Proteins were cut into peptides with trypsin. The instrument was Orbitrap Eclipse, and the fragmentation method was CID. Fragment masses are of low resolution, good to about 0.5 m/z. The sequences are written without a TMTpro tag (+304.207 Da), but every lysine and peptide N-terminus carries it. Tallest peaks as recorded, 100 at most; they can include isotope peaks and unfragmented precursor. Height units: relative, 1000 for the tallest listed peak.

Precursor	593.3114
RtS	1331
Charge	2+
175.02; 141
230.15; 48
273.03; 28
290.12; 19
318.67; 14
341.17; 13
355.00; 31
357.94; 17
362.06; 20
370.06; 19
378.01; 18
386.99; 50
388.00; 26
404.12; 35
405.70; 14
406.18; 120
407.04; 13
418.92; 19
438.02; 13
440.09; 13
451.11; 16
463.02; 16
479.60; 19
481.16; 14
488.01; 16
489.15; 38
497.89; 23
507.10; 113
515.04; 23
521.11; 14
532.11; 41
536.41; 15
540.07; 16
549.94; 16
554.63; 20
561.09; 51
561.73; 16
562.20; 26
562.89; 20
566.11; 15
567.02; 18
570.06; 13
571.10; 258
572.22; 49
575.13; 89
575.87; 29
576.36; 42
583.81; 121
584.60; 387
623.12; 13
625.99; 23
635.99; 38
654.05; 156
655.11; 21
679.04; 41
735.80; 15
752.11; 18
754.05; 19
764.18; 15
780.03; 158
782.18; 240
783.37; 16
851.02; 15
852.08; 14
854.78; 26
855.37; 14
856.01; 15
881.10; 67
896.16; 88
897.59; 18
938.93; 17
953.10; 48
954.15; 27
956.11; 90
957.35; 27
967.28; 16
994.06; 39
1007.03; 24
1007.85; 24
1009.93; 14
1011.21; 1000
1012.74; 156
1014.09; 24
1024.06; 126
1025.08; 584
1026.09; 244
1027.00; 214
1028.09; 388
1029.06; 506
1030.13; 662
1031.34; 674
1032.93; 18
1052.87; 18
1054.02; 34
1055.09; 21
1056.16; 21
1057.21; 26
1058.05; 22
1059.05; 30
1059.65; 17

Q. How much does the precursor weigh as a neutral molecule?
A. A neutral mass of 1184.608 Da follows from (m/z − 1.00728) × 2.

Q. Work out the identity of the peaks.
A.
- 175.02: y1
- 404.12: y3
- 532.11: y4
- 679.04: y5
- 780.03: y6
- 406.18: b1
- 507.10: b2
- 654.05: b3
- 782.18: b4
- 896.16: b5
- 1011.21: b6
- 386.99: y3-NH3
- 515.04: y4-NH3
- 489.15: b2-H2O
- 635.99: b3-H2O
- 583.81: precursor-H2O 2+
- 407.04: b1 iso1
- 655.11: b3 iso1
- 783.37: b4 iso1

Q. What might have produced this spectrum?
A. TTFQNDR (99%)